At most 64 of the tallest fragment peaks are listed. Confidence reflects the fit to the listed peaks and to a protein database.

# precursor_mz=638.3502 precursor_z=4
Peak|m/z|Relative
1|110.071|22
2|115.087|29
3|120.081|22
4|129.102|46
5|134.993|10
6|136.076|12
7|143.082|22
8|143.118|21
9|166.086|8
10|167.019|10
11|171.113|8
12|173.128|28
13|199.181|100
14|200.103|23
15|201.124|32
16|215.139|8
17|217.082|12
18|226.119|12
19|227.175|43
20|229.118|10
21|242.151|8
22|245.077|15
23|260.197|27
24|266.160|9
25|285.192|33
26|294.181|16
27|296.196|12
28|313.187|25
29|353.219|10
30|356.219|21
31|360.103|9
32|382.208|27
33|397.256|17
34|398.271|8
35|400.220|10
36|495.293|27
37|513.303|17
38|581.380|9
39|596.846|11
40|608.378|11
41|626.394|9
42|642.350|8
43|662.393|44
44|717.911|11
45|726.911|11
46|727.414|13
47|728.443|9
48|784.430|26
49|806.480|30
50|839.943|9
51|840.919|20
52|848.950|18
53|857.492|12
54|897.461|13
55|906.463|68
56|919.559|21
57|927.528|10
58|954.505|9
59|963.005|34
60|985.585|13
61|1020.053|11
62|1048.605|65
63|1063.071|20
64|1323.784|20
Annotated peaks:
* 199.181 = internal II-CO
* 906.463 = y15^2
* 662.393 = y11^2
* 227.175 = internal II
* 963.005 = y16^2
* 285.192 = a4
* 201.124 = internal IS
* 115.087 = a2
* 173.128 = internal IS-CO
* 260.197 = y2
* 495.293 = b6-H2O
* 784.430 = y13^2
* 313.187 = b4
* 200.103 = b3
* 143.082 = b2
* 110.071 = immonium H
* 120.081 = immonium F
* 143.118 = internal GI-CO
* 1063.071 = y18^2
* 1323.784 = y11
* 848.950 = y14^2
* 397.256 = y3
* 513.303 = b6
* 245.077 = internal DE
* 985.585 = y8
* 897.461 = y15-H2O^2
* 727.414 = y12^2 13C
* 226.119 = internal PQ
* 217.082 = internal DE-CO
* 857.492 = y7
* 608.378 = b7-H2O
* 717.911 = y12-H2O^2
* 726.911 = y12^2
* 229.118 = internal LD
* 266.160 = internal HK
* 360.103 = internal DED
* 728.443 = y6
* 839.943 = y14-H2O^2
* 581.380 = y5
* 171.113 = internal GI
* 242.151 = internal QL
Ranking: {"AAGIISLLDEDEPQLKEFALHKL": 0.99}
Modifications: none; Chemical formula: C116H188N28O36; Calculated monoisotopic mass: 2549.3741 Da; Precursor error: -0.9 ppm; Bond coverage: 17 of 22; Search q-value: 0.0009; From protein: 26S proteasome non-ATPase regulatory subunit 1 (PSMD1, Q99460); Organism: Homo sapiens

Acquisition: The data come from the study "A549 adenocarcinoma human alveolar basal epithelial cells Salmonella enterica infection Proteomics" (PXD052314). Species listed for the study: Escherichia coli and Homo sapiens. Protease: none. Acquisition details: instrument Orbitrap Exploris 480, fragmentation HCD.